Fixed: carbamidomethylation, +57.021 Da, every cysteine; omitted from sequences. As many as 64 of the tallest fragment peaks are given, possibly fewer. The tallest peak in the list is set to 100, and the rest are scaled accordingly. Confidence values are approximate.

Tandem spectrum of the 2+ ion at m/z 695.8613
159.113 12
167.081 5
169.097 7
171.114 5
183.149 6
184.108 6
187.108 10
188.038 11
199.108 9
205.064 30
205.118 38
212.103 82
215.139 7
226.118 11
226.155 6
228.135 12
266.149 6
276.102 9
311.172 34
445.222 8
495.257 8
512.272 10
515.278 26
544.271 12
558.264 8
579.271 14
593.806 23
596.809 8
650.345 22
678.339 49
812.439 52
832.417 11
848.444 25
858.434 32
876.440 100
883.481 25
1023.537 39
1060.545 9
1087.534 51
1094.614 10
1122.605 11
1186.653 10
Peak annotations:
mz,ion
171.114,internal PT-CO
187.108,y2-H2O+
199.108,internal PT
205.064,b2+
205.118,y2+
212.103,b3-CH4SO+
276.102,b3+
311.172,internal PNV
515.278,y5+
544.271,b10++
579.271,b5+
593.806,b11++
650.345,a6+
678.339,b6+
812.439,b8-CH4SO+
848.444,a8+
858.434,b8-H2O+
876.440,b8+
1023.537,b10-CH4SO+
1087.534,b10+
1122.605,b11-CH4SO+
1186.653,y11+
Best candidate: GM[Oxidation]AFRVPTPNVSV
Certainty: confident
Mods: oxidation on M2 | Calculated monoisotopic mass: 1389.7075 Da | Precursor mass error: +0.4 ppm | Matched intensity: 79%

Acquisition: The peptides under study were measured in the absence of a protease digestion step. These spectra were measured on Q Exactive.